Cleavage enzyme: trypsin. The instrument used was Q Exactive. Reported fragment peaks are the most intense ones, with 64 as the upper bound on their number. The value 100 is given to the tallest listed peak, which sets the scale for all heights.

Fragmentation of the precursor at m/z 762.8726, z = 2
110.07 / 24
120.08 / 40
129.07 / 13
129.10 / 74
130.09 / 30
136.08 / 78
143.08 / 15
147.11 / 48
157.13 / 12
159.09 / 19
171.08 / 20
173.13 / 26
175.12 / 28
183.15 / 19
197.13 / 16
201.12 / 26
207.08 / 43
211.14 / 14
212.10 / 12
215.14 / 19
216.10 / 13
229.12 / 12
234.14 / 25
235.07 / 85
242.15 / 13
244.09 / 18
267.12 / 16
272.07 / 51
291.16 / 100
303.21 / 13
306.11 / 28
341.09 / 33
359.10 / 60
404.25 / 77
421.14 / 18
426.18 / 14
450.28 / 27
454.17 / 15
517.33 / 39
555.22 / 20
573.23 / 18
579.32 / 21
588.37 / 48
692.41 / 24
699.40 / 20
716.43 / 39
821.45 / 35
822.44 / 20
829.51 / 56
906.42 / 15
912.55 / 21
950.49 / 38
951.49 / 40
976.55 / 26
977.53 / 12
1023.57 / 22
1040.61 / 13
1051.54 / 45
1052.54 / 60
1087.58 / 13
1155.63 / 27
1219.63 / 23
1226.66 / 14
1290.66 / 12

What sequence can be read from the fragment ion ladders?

Precursor (2+) at m/z 762.8726: neutral mass 1523.731 Da.

Start at 19.018 (water plus a proton) and follow the y series from the C-terminus:
y1 147.11: +128.09 = K
y2 234.14: +87.03 = S
y3 291.16: +57.02 = G
y4 404.25: +113.09 = L/I
y5 517.33: +113.08 = L/I
y6 588.37: +71.04 = A
y7 716.43: +128.06 = Q
y8 829.51: +113.08 = L/I
y9 976.55: +147.04 = M(+15.99)
y11 1219.63: +243.08 = a gap consistent with D + Q, or E + N
y12 1290.66: +71.03 = A
From the final y ion to the full peptide (MH+): 234.08 = a gap consistent with M(+15.99) + S

b ladder from the N-terminus, baseline proton = 1.007:
b2 235.07: +234.06 = a gap consistent with M(+15.99) + S
b3 306.11: +71.04 = A
b4 421.14: +115.03 = D

b 421.14 plus y 976.55 differs from the neutral mass plus two protons by 128.06 = Q

Together the steps give {234.06}ADQM[+15.9949]LQALLGSK, with each open stretch written as its mass. Read L as L or I.

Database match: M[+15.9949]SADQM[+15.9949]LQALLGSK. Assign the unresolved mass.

234.06 Da is M[+15.9949]S, whose residues add up to 234.067.
The whole peptide comes to 1523.732 Da, against 1523.731 measured.

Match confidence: high
Annotated peaks:
y(1)-H2O 129.10
y(1)-NH3 130.09
y(1) 147.11
b(2)-CH4SO 171.08
a(2) 207.08
y(2) 234.14
b(2) 235.07
y(3) 291.16
b(3) 306.11
y(4) 404.25
b(4) 421.14
y(5) 517.33
y(6) 588.37
y(7)-NH3 699.40
y(7) 716.43
y(8) 829.51
y(9)-CH4SO 912.55
y(9) 976.55
y(10)-CH4SO 1040.61
y(10)-NH3 1087.58
y(11)-CH4SO 1155.63
y(11) 1219.63
y(12)-CH4SO 1226.66
y(12) 1290.66